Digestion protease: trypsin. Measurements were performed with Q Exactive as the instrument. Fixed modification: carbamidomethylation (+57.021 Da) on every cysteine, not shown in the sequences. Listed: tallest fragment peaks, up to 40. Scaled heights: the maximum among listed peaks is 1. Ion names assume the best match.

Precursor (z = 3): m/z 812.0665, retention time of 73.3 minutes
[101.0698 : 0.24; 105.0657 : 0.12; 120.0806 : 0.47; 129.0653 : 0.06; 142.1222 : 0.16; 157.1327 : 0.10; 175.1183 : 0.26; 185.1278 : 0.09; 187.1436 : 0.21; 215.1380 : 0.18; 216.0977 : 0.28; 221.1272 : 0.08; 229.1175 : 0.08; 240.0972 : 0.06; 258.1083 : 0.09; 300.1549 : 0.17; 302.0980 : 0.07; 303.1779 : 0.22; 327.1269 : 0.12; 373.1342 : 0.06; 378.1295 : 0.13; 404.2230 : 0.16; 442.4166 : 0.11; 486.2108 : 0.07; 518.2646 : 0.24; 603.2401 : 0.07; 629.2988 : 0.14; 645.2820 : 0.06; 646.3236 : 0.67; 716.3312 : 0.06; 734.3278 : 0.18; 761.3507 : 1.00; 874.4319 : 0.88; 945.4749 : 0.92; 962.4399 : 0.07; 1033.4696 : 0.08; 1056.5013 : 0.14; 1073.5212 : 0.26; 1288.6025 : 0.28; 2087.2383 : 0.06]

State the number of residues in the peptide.
The peptide is 23 residues long.

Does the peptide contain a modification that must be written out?
Modifications to report: none.

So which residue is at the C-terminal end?
R, that is, arginine.

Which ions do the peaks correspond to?
175.1183,y1+ +R
303.1779,y3+ +GA
404.2230,y4+ +T
518.2646,y5+ +N
646.3236,y6+ +Q
761.3507,y7+ +D
874.4319,y8+ +L
945.4749,y9+ +A
1073.5212,y10+ +Q
1288.6025,y12+ +SQ
215.1380,b2+ +LT
734.3278,b7+
962.4399,b9+ +LD
1033.4696,b10+ +A
629.2988,y6-NH3+
1056.5013,y10-NH3+
645.2820,b6-H2O+
716.3312,b7-H2O+
187.1436,a2+
129.0653,GA internal
157.1327,AL-CO internal
185.1278,AL internal
216.0977,SQ internal
229.1175,LD internal
258.1083,DAA internal
300.1549,ALD internal
302.0980,DDA internal
373.1342,DDAA internal
378.1295,FDD internal
101.0698,immonium Q
120.0806,immonium F

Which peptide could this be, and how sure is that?
LTFDDAALDAISQQALDQNTGAR, probability 0.99

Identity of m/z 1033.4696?
Ion: b10+. m/z: 1033.4696. Corresponds to the first 10 residues (LTFDDAALDA), charge 1+.

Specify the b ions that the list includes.
b2, b7, b9 and b10.